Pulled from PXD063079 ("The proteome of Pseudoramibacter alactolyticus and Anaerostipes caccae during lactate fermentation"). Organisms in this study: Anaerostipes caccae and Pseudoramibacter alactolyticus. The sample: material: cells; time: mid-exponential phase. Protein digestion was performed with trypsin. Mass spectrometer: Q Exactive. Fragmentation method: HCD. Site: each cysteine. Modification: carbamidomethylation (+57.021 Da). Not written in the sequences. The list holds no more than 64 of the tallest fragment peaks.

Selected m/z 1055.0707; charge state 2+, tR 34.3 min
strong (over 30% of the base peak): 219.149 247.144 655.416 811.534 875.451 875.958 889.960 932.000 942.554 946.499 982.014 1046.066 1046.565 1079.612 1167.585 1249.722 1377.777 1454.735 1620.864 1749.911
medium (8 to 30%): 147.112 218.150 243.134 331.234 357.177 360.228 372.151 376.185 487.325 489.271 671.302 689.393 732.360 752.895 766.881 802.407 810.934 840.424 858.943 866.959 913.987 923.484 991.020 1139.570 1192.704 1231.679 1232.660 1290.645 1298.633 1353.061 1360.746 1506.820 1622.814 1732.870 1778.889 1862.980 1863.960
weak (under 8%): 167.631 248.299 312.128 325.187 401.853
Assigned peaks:
y1 147.112
y2 218.150
y3 331.234
y5 487.325
y7 655.416
y9 942.554
y10 1079.612
y11 1192.704
y12 1249.722
y13 1377.777
y13^2 689.393
y14 1506.820
y15 1620.864
y15^2 810.934
y16 1749.911
y16^2 875.451
y17 1862.980
y17^2 932.000
b2 247.144
b3 360.228
b4 489.271
b6 732.360
b10 1167.585
b11 1298.633
b12 1454.735
b14 1622.814
b15^2 840.424
b16 1778.889
b16^2 889.960
b17^2 946.499
b18^2 982.014
y13-17 1360.746
y16-17 1732.870
y17-17^2 923.484
a2 219.149
precursor-18^2 1046.066
precursor-17^2 1046.565
internal IE 243.134
internal PAGV 325.187
internal IEN 357.177
internal NEQ 372.151
y16^2 13C 875.958
Match: FVIENEQGLHMRPAGVLAK
Certainty: confident
Formula: C94H153N27O26S | Share of listed intensity explained: 86% | Bonds covered: 16 of 18 | Source protein: Phosphocarrier, HPr family (ANACAC_03720, B0MJA8) | Protein positions: 6-24 | Observed mass: 2108.127 Da | Residues whose order the peaks leave open: F1-V2, P13-A14